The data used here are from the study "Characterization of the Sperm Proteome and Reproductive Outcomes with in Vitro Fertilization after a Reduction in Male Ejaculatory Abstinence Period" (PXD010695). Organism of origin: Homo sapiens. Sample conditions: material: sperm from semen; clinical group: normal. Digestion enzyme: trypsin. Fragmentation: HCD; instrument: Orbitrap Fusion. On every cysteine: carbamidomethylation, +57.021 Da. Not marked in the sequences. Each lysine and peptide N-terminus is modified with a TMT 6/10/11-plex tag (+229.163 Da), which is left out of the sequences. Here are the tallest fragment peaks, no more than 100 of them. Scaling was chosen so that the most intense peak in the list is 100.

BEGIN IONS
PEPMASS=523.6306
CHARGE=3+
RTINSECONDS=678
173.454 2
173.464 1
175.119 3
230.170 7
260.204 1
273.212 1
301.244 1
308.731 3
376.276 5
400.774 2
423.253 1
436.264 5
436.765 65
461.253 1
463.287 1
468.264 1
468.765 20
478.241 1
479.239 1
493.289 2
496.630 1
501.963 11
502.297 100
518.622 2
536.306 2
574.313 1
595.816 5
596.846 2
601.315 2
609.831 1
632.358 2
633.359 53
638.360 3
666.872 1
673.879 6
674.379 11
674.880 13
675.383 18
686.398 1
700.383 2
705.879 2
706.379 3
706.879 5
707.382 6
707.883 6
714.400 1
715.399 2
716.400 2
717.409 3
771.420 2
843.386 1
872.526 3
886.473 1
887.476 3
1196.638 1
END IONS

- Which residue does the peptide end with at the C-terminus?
  Residue: lysine (K).

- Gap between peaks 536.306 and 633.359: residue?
  The step is 97.053; proline (P) has residue mass 97.053 and matches it.

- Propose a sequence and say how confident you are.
  1) M(+15.99)KSDPCK (0.99)

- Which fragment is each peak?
  502.297 -> parent-CH4SO+++ | 633.359 -> y3 | 468.765 -> b4++ | 230.170 -> tag ion | 376.276 -> y1 | 872.526 -> b4-CH4SO | 536.306 -> y2 | 596.846 -> y6++
Apparently also in the isolation window: EGNAVAVR, 2+, precursor 522.80. Ions: 175.119 -> y1 | 601.315 -> b4 | 686.398 -> y7 | 700.383 -> b5 | 771.420 -> b6